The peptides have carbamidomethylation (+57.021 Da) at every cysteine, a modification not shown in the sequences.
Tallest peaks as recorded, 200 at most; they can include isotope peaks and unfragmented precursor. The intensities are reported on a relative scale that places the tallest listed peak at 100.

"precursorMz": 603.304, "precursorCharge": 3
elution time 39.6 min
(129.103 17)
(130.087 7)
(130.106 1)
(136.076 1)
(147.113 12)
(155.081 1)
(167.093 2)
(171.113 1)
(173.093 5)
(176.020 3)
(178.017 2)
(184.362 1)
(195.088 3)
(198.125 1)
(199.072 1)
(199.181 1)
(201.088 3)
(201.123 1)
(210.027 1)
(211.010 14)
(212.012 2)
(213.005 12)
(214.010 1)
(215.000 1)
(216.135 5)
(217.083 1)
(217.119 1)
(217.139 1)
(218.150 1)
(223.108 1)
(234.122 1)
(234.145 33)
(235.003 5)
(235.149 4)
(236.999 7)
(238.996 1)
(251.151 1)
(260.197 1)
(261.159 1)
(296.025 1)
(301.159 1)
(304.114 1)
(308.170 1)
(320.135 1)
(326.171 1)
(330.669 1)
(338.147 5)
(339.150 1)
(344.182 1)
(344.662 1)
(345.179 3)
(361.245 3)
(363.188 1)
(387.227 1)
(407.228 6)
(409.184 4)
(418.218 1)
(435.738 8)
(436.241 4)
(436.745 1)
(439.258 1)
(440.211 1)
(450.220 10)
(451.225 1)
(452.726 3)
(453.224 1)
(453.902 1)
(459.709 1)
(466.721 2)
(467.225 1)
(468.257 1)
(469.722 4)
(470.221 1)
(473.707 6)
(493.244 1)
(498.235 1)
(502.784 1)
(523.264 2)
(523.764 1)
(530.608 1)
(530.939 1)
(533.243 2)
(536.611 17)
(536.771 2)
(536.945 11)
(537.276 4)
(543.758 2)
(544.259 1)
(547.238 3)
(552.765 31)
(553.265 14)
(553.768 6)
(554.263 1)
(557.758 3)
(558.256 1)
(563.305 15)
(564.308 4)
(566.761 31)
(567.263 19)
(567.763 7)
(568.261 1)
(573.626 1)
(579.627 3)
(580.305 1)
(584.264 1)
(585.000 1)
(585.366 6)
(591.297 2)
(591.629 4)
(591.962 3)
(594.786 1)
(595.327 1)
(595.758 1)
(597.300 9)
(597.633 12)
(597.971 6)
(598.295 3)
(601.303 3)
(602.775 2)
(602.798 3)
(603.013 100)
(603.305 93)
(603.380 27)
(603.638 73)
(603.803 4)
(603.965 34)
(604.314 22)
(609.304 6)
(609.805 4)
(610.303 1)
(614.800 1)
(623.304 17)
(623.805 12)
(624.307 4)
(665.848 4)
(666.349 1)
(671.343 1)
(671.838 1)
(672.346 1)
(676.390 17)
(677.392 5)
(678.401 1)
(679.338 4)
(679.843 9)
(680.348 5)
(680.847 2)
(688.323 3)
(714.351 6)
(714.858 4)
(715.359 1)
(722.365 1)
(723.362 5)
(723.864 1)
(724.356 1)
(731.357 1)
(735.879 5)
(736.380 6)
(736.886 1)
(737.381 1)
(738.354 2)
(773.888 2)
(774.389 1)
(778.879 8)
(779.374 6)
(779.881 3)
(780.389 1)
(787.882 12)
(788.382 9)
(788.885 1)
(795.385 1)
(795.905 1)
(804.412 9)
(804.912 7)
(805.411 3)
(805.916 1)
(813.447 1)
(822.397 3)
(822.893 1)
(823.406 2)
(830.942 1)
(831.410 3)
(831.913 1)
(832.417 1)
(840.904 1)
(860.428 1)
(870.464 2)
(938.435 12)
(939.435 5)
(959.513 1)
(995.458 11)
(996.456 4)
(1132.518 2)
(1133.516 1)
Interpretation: AEHLRESN[+0.9840]GHLISESK 98%
Molecular formula: C75H122N24O28; Share of listed intensity explained: 61%; Backbone bonds with an ion: 13 of 15; Species: Mus musculus; Observed mass: 1806.890 Da
Explained peaks:
129.103 y1-18
130.087 y1-17
130.106 y1-18+i
147.113 y1
167.093 internal GH-28
173.093 a2
195.088 internal GH
199.072 internal ES-18
201.088 b2
201.123 internal IS
216.135 y2-18
217.083 internal ES
217.119 y2-17
217.139 y2-18+i
234.145 y2
235.149 y2+i
251.151 internal HL
304.114 internal SES
308.170 internal GHL
320.135 b3-18
338.147 b3
339.150 b3+i
345.179 y3-18
363.188 y3
407.228 y7^2
435.738 y8^2
436.241 y8^2+i
436.745 y8^2+2i
450.220 y4
451.225 y4+i
469.722 b8^2
470.221 b8^2+i
498.235 b9^2
536.611 y14^3
536.771 y10^2
536.945 y14^3+i
537.276 y14^3+2i
557.758 b10-18^2
558.256 b10-18^2+i
563.305 y5
564.308 y5+i
566.761 b10^2
567.263 b10^2+i
567.763 b10^2+2i
568.261 b10^2+3i
579.627 y15^3
597.300 p-18^3
597.633 p-17^3
597.971 p-17^3+i
603.305 p^3
603.638 p^3+i
623.304 b11^2
623.805 b11^2+i
624.307 b11^2+2i
676.390 y6
677.392 y6+i
678.401 y6+2i
679.338 y12^2
679.843 b12^2
680.348 b12^2+i
680.847 b12^2+2i
714.351 b13-18^2
714.858 b13-18^2+i
715.359 b13-18^2+2i
723.362 b13^2
723.864 b13^2+i
735.879 y13^2
736.380 b6
737.381 b6+i
778.879 b14-18^2
779.374 b14-18^2+i
779.881 b14-18^2+2i
780.389 b14-18^2+3i
787.882 b14^2
788.382 b14^2+i
788.885 b14^2+2i
795.905 y14-17^2
804.412 y14^2
804.912 y14^2+i
805.411 y14^2+2i
805.916 y14^2+3i
813.447 y7
822.397 b15-18^2
822.893 b15-18^2+i
860.428 y15-17^2
870.464 y8
938.435 b8
939.435 b8+i
995.458 b9
996.456 b9+i
1132.518 b10
1133.516 b10+i

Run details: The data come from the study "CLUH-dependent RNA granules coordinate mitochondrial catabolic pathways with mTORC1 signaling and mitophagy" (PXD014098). The material is from Mus musculus. Sample details: material: primary hepatocytes; genotype: liver-specific Cluh knockout. The peptides result from digestion with trypsin. How were the spectra acquired? On Q Exactive, using HCD.